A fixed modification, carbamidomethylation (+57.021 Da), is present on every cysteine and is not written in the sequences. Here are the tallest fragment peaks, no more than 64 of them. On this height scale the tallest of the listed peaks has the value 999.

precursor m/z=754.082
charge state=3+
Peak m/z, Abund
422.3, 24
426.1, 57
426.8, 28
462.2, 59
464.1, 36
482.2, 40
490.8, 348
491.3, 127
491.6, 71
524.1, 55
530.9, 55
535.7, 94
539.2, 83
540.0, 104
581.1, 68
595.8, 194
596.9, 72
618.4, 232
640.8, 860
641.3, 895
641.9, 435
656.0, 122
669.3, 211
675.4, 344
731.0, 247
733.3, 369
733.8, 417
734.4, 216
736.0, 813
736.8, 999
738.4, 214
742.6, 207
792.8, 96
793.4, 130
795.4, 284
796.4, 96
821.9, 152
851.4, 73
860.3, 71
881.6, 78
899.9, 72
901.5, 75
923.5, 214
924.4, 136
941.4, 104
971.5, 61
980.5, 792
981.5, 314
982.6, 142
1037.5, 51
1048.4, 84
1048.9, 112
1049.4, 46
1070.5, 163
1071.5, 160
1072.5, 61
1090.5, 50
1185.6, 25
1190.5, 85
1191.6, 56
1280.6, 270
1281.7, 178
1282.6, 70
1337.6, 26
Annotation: 923.5 y8, 941.4 b8, 1337.6 b12, 669.3 b12++, 899.9 b16++, 851.4 y15-H2O++, 1037.5 b9-NH3, 733.8 b13-H2O++, 924.4 y8 isotope
Top hit: LDGRVIWTLGLLFEQGDISK, probability 90%
Bonds covered: 3 of 19
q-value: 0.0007
Protein match: Protein YPR117W (HOB2, Q06116)
Organism: Saccharomyces cerevisiae
Order not shown by the fragments: L1-T8, L9-L12, F13-G16, D17-K20

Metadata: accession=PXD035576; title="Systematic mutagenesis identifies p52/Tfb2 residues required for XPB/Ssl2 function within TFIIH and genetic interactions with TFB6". Derived from Saccharomyces cerevisiae. Conditions of this sample: material: Rad3-protein A immunoprecipitate (TFIIH) from whole-cell extract; medium: CSM minus leucine; extract: IgG pull-down, TEV elution, trypsin digest. The protease used was trypsin. The instrument in this experiment was Orbitrap Eclipse. The fragment scans are low resolution (about ±0.5 m/z).